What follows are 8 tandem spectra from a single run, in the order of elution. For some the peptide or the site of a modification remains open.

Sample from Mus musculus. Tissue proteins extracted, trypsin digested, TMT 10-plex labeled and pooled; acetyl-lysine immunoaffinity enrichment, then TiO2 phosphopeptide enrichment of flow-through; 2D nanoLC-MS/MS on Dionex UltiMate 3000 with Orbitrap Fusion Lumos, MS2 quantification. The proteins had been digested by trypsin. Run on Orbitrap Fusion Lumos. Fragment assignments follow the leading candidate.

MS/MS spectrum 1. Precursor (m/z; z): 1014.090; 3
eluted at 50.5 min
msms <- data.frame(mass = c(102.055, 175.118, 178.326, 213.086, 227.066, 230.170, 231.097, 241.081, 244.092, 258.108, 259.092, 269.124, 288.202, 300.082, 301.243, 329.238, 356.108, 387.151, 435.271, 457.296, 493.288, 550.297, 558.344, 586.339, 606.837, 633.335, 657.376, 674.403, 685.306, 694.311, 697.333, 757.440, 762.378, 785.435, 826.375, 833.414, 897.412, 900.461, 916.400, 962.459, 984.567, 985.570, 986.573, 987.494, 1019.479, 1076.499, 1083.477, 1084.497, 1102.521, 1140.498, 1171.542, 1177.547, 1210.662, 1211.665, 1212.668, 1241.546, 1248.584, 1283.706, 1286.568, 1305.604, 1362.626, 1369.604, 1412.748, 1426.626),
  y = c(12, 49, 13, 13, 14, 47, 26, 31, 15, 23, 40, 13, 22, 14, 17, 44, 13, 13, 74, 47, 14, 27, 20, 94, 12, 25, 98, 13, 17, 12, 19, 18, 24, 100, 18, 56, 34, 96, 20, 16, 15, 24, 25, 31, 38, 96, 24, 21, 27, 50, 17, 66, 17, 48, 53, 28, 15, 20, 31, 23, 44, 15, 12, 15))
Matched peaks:
imm(E) 102.06
y1 175.12
internal TE-H2O 213.09
intact tag 230.17
internal TE 231.10
internal QD 244.09
internal QE 258.11
y2 288.20
a1 301.24
b1 329.24
internal GEAE 387.15
y3 435.27
b2 457.30
y4 550.30
a3 558.34
b3 586.34
y5-CH4SO 633.34
b4 657.38
y13++ 685.31
y5 697.33
a5 757.44
y6-CH4SO 762.38
b5 785.44
y6 826.38
y7-CH4SO 833.41
y7 897.41
b6 900.46
y8-CH4SO 962.46
b7 987.49
y9-CH4SO 1019.48
y10-CH4SO 1076.50
y9 1083.48
b8 1102.52
y10 1140.50
b9-H3PO4 1171.54
y11-CH4SO 1177.55
y11 1241.55
y12-CH4SO 1248.58
b10-H3PO4 1286.57
y13-CH4SO 1305.60
y14-CH4SO 1362.63
y13 1369.60
y14 1426.63
Top hit: [+229.1629]-VQEAQDSDS[+79.9663]DTEGGATGGEAEM[+15.9949]DFLR - 70%; [+229.1629]-VQEAQDSDSDT[+79.9663]EGGATGGEAEM[+15.9949]DFLR - 25%
The peaks do not settle the modification site.

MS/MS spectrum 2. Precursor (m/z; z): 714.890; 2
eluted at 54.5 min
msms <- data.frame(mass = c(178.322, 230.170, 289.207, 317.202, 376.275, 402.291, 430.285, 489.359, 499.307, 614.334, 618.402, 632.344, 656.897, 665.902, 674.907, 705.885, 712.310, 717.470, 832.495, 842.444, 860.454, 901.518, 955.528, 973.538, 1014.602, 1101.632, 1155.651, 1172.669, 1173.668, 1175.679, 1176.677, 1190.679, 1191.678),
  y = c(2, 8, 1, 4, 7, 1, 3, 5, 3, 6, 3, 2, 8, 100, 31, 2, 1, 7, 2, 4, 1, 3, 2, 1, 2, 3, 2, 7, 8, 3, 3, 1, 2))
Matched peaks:
intact tag 230.17
a1 289.21
b1 317.20
y1 376.28
a2 402.29
b2 430.29
y2 489.36
b3-H3PO4 499.31
b4-H3PO4 614.33
y3 618.40
p-H3PO4++ 665.90
p-H2O++ 705.89
b4 712.31
y4 717.47
y5 832.50
b6-H3PO4 842.44
y6-H3PO4 901.52
b7-H3PO4 955.53
y7-H3PO4 1014.60
Top hit: [+229.1629]-SLS[+79.9663]DVEIK[+229.1629] - 99%

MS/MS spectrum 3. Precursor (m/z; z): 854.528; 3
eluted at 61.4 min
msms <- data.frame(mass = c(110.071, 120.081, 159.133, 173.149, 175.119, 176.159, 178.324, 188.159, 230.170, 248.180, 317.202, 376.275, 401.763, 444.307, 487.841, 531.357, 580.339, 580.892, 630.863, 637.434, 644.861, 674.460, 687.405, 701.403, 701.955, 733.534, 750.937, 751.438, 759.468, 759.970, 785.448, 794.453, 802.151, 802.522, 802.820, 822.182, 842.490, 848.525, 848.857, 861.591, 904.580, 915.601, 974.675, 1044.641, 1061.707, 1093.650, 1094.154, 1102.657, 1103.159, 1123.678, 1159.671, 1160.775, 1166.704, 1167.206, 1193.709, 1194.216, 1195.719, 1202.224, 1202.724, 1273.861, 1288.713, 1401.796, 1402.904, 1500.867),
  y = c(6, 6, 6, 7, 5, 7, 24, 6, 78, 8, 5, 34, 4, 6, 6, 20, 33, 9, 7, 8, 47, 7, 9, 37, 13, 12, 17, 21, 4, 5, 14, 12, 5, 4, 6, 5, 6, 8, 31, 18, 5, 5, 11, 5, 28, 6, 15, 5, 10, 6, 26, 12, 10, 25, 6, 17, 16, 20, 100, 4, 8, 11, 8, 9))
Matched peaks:
intact tag 230.17
b1 317.20
y1 376.28
b3++ 401.76
y4++ 487.84
y5++ 531.36
b6++ 580.34
y6++ 580.89
y7++ 637.43
b7++ 644.86
b2 674.46
b8++ 701.40
y8++ 701.96
y2 733.53
b9++ 750.94
b9++ isotope 751.44
y9++ 759.47
y9++ isotope 759.97
b10-H2O++ 785.45
b10++ 794.45
b3 802.52
b11-NH3++ 842.49
p-H2O+++ 848.53
p-NH3+++ 848.86
y3 861.59
b4 915.60
y4 974.68
b5 1044.64
y5 1061.71
b13++ 1093.65
b6 1159.67
y6 1160.78
y7 1273.86
b7 1288.71
b8 1401.80
y8 1402.90
b9 1500.87
Top hit: [+229.1629]-SK[+229.1629]QLEDELVSLQK[+229.1629]K[+229.1629] - 99%

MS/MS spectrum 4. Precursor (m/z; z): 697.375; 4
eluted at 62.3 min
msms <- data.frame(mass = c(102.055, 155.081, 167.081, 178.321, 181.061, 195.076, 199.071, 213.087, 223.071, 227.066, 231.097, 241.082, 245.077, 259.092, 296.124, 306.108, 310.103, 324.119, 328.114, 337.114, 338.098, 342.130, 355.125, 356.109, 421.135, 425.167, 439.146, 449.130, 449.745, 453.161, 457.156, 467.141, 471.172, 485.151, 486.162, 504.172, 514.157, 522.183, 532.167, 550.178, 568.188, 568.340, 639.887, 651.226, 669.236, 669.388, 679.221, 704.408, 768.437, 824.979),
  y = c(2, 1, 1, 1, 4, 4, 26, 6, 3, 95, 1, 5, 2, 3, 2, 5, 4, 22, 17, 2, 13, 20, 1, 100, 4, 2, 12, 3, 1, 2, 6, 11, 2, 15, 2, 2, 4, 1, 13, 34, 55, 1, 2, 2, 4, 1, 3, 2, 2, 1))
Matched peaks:
imm(E) 102.06
y7++ 639.89
y8++ 704.41
y9++ 768.44
y10++ 824.98
Top hit: [+229.1629]-QLS[+79.9663]TEQAALQESLEK[+229.1629]ESK[+229.1629] - 35%; [+229.1629]-QLST[+79.9663]EQAALQESLEK[+229.1629]ESK[+229.1629] - 25%
The peaks do not settle the modification site.

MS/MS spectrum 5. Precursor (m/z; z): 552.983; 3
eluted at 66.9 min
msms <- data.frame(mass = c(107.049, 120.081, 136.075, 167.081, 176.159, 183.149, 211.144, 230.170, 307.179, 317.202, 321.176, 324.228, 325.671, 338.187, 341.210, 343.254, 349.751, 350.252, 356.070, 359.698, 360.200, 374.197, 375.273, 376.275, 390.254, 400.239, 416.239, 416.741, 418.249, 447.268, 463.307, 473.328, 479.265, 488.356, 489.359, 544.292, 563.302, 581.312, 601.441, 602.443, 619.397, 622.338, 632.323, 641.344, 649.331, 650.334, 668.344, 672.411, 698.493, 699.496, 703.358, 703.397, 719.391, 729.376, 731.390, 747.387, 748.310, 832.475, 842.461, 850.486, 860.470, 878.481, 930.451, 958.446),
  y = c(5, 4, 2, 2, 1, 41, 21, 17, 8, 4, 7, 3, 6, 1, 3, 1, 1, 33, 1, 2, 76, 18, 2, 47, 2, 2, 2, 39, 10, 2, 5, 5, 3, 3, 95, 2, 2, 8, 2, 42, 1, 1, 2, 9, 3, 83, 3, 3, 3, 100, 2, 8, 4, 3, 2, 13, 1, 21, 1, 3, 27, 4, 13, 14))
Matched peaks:
imm(Y) 136.08
internal PL-CO 183.15
internal PL 211.14
intact tag 230.17
b1 317.20
internal LPL 324.23
y4++ 350.25
y1 376.28
a2 390.25
b2-H2O 400.24
b2 418.25
y2 489.36
b3-H2O 563.30
b3 581.31
y3 602.44
b4-H3PO4 650.33
y4 699.50
b5-H3PO4 747.39
b4 748.31
b6-H3PO4 860.47
a6 930.45
b6 958.45
Top hit: [+229.1629]-STYS[+79.9663]PLPLLK[+229.1629] - 99%

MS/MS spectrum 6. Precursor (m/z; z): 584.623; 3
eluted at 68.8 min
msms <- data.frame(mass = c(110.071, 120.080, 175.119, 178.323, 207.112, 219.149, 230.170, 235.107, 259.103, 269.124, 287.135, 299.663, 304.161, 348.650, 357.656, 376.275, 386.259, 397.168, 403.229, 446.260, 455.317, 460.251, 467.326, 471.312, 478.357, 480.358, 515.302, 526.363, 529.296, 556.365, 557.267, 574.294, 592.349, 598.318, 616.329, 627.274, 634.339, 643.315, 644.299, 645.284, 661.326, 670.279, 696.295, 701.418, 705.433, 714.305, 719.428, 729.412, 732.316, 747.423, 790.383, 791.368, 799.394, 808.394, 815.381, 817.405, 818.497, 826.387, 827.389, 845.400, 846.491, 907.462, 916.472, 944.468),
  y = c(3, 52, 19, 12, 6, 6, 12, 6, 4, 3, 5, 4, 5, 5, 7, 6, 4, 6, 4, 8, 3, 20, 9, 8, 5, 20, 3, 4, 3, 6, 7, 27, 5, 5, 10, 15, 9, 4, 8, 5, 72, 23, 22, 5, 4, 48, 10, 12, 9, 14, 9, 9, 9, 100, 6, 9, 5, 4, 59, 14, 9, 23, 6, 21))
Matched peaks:
imm(F) 120.08
y1 175.12
internal FS-CO 207.11
intact tag 230.17
internal FS 235.11
internal SNG 259.10
y2-NH3 287.14
y2 304.16
b1 397.17
y3 403.23
b2-H3PO4 446.26
y4 460.25
y5-NH3 557.27
y5 574.29
b3-H2O 627.27
b4-H3PO4 634.34
y6-H2O 643.32
y6-NH3 644.30
b3 645.28
y6 661.33
b4-H2O 714.31
b4 732.32
b5-H3PO4 747.42
y7-H2O 790.38
y7-NH3 791.37
y7 808.39
a5 817.41
b5-H2O 827.39
b5 845.40
b6-H3PO4 846.49
y8 907.46
a6 916.47
b6 944.47
Top hit: [+229.1629]-S[+79.9663]FTSLVFSNGVER - 99%

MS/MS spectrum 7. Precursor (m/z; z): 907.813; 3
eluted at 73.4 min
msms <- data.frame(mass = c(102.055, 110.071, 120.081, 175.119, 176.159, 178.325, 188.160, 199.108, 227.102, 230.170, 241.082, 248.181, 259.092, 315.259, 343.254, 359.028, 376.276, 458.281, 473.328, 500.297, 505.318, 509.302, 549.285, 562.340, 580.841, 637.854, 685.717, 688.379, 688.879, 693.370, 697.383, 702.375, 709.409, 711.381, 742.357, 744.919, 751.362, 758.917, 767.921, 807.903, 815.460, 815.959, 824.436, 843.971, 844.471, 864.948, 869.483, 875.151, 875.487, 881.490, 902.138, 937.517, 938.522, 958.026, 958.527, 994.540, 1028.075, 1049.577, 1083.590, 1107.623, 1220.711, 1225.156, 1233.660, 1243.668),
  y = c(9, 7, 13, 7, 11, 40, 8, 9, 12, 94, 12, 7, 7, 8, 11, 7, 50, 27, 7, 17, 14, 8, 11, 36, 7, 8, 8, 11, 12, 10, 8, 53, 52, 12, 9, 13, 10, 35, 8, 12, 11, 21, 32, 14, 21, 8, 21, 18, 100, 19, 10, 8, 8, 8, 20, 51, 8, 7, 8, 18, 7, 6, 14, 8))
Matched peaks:
imm(E) 102.06
imm(F) 120.08
intact tag 230.17
a1 315.26
b1 343.25
y1 376.28
b2 458.28
b5-H3PO4++ 500.30
y2 505.32
b5++ 549.29
y3 562.34
b8-H3PO4++ 637.85
b9-H3PO4++ 702.38
y4 709.41
b9-H2O++ 742.36
b9++ 751.36
b10-H3PO4++ 758.92
b10++ 807.90
b11-H3PO4++ 815.46
b11-H3PO4++ isotope 815.96
y5 824.44
b12-H3PO4++ 843.97
b12-H3PO4++ isotope 844.47
p-H3PO4+++ 875.15
p-NH3+++ 902.14
y6 937.52
y6 isotope 938.52
b14-H3PO4++ 958.03
y7 994.54
y16-H3PO4++ 1083.59
y8 1107.62
y9 1220.71
Top hit: [+229.1629]-IDS[+79.9663]K[+229.1629]DSTSELLGLDFGEK[+229.1629] - 85%; [+229.1629]-IDSK[+229.1629]DS[+79.9663]TSELLGLDFGEK[+229.1629] - 5%
The peaks do not settle the modification site.

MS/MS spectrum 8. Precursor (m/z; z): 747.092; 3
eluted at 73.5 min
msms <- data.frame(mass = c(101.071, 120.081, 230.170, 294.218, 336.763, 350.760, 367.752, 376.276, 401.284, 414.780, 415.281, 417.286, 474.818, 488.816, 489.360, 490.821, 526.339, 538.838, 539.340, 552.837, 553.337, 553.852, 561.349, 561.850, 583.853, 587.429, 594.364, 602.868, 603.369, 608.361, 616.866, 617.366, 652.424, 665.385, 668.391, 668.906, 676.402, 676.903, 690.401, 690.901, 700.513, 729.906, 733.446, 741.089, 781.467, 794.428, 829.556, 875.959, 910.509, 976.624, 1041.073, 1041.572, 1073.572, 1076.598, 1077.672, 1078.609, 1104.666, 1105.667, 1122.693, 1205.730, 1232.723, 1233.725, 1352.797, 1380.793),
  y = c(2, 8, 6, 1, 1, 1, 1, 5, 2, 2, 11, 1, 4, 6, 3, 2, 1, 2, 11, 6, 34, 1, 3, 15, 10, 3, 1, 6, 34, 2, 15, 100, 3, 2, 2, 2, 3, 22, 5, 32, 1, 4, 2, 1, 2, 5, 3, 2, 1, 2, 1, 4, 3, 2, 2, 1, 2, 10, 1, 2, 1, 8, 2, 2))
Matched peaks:
imm(F) 120.08
intact tag 230.17
b2++ 367.75
y1 376.28
b3++ 417.29
y2 489.36
b4++ 490.82
b5++ 526.34
b6++ 583.85
y3 652.42
b7++ 665.39
b8++ 729.91
p-H2O+++ 741.09
y4 781.47
b9++ 794.43
b10++ 875.96
y5 910.51
y6 1073.57
Top hit: [+229.1629]-FK[+229.1629]VFADYEEYIK[+229.1629] - 80%; [+229.1629]-K[+229.1629]FVFADYEEYIK[+229.1629] - 5%
The order of two neighbouring residues is in doubt.